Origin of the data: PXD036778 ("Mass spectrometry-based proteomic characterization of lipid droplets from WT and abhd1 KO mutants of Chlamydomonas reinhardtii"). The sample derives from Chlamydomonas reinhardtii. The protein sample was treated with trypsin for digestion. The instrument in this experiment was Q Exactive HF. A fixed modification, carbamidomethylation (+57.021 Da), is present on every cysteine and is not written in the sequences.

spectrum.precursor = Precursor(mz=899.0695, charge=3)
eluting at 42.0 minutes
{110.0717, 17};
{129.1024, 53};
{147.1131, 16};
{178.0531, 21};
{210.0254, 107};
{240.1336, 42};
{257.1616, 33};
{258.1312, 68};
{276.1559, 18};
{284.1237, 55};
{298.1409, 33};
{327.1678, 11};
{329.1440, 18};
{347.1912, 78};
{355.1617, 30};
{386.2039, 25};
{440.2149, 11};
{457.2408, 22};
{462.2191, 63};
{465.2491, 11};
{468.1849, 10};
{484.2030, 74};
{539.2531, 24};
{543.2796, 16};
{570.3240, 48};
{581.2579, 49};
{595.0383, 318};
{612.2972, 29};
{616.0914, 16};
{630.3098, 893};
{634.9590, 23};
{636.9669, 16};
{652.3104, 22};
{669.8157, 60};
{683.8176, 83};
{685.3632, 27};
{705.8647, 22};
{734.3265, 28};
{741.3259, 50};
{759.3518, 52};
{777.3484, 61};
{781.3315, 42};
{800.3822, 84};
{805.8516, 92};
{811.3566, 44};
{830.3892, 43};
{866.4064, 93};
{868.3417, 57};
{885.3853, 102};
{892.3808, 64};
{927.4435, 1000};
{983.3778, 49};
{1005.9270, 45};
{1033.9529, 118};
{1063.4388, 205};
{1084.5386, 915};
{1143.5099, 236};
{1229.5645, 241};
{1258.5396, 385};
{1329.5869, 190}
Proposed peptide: KQEAIDDLGDSGHADSEPAEPADAEK, probability 99%
Modifications: none
Molecular formula: C110H171N31O48
Precursor error: -1.0 ppm
Matched intensity: 65%
Cleavages seen: 19 of 25
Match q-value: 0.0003
Protein: peptidylprolyl isomerase (CHLRE_02g092250v5, A0A2K3E1B6)
Residues: 23-48
Organism: Chlamydomonas reinhardtii
Fragment assignments: 147.1131 y1 +K, 276.1559 y2 +E, 347.1912 y3 +A, 462.2191 y4 +D, 630.3098 y6 +PA, 759.3518 y7 +E, 830.3892 y8 +A, 927.4435 y9 +P, 1143.5099 y11 +SE, 1258.5396 y12 +D, 1329.5869 y13 +A, 805.8516 y16++ +SGH, 1005.9270 y20++, 1063.4388 y21++ +D, 257.1616 b2 +KQ, 386.2039 b3 +E, 457.2408 b4 +A, 570.3240 b5 +I, 800.3822 b7 +DD, 1229.5645 b12, 683.8176 b13++ +H, 129.1024 y1-H2O, 612.2972 y6-H2O, 240.1336 b2-NH3, 440.2149 b4-NH3, 811.3566 b16-H2O++, 284.1237 internal PAD, 298.1409 internal EPA, 329.1440 internal QEA, 355.1617 internal PADA, 484.2030 internal PADAE, 581.2579 internal PAEPAD, 110.0717 H immonium